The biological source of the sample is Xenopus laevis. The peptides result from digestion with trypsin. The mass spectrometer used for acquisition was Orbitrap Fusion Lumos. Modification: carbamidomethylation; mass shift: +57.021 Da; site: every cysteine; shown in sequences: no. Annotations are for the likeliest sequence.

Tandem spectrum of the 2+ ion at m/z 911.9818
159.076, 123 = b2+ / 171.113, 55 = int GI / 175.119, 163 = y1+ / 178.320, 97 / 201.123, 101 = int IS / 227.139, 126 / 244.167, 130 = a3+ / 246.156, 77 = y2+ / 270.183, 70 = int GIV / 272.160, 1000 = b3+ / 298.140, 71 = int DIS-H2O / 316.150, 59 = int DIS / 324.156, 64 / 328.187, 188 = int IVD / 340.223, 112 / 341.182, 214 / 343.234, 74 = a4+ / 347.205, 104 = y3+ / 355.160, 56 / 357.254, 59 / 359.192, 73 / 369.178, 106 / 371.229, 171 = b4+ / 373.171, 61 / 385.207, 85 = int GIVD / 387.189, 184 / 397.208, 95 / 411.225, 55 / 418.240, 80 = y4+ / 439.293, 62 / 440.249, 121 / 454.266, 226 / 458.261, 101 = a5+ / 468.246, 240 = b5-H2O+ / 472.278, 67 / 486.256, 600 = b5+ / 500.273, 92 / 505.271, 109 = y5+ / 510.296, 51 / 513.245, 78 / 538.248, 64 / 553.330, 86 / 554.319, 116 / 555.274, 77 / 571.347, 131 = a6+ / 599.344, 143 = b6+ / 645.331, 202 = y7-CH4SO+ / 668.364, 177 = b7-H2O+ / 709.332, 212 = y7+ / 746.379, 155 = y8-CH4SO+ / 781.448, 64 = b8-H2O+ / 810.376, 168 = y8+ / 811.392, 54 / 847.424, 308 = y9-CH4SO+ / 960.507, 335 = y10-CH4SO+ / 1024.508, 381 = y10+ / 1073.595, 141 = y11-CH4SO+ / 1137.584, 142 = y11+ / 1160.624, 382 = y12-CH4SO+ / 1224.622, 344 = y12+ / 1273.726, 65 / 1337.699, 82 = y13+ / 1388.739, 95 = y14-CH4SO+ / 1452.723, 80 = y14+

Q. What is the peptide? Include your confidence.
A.
  TGIVDISILTTGM[Oxidation]SATAR	0.99

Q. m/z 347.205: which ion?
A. The peak at m/z 347.205 comes from y3+, that is, the last 3 residues (TAR), charge 1+.

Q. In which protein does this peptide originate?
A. DNA replication licensing factor mcm4-A (mcm4-a, Q5XK83), residues 773 to 790 (shared; other genes: 2).

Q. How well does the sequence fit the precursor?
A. Computed m/z 911.9826, giving -0.9 ppm error.